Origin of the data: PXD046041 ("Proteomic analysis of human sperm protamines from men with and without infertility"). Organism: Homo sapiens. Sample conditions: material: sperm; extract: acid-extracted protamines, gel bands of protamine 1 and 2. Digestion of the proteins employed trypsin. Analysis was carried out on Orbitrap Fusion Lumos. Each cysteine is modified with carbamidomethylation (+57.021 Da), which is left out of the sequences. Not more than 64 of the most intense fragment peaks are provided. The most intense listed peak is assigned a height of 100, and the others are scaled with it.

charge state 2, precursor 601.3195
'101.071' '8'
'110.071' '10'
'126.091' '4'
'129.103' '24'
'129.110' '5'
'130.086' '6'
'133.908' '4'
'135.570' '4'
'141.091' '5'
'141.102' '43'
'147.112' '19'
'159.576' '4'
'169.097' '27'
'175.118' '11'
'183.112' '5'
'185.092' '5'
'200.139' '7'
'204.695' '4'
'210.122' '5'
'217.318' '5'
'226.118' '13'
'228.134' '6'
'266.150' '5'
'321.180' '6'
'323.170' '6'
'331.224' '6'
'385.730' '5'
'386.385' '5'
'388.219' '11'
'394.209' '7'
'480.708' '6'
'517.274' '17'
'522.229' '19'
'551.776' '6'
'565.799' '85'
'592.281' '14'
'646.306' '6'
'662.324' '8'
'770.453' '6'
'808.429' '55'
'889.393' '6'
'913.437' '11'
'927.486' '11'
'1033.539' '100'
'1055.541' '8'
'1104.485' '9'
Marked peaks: y1 +K 147.11; y7 808.43; y9 +PQ 1033.54; y9²⁺ 517.27; y10²⁺ +P 565.80; b2 +AP 169.10; b3 +P 266.15; b4 +Q 394.21; y1-H2O 129.10; y1-NH3 130.09; a2 141.10; internal PQ 226.12; internal PPQ 323.17; internal PQHEGL 662.32; Q immonium 101.07; H immonium 110.07
Best candidate: APPQPQHEGLK, probability 98%
Modified residues: none
Elemental formula: C53H84N16O16
Calculated monoisotopic mass: 1200.6251 Da
Precursor mass error: -0.6 ppm
Matched intensity: 67%
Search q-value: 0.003
Source protein: IQ domain-containing protein N (IQCN, Q9H0B3)
Location: 50-60
Organism: Homo sapiens
Neutral mass: 1200.624 Da